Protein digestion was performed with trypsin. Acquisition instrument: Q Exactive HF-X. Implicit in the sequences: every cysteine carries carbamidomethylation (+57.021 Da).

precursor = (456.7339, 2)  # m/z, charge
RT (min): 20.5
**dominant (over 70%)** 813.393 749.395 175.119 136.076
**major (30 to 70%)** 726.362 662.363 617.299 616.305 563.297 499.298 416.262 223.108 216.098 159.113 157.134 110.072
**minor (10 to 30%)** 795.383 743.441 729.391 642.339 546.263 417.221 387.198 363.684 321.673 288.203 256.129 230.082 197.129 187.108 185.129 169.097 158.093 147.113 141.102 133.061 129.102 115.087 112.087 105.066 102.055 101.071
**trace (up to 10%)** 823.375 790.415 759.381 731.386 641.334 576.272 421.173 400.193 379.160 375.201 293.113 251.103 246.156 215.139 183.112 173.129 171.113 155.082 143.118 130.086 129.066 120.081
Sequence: VSYM(ox)QLR
Match probability: 0.99
Precursor error: -0.3 ppm | Backbone bonds with an ion: 6 of 6 | Precursor neutral mass: 911.453 Da
Peak labels: 175.12 -> y1 +R | 288.20 -> y2 +L | 416.26 -> y3 +Q | 563.30 -> y4 +M(ox) | 726.36 -> y5 +Y | 363.68 -> y5^2 | 813.39 -> y6 +S | 187.11 -> b2 +VS | 158.09 -> y1-17 | 499.30 -> y4-64 | 662.36 -> y5-64 | 749.40 -> y6-64 | 795.38 -> y6-18 | 169.10 -> b2-18 | 159.11 -> a2 | 101.07 -> Q immonium | 112.09 -> R-17 immonium | 136.08 -> Y immonium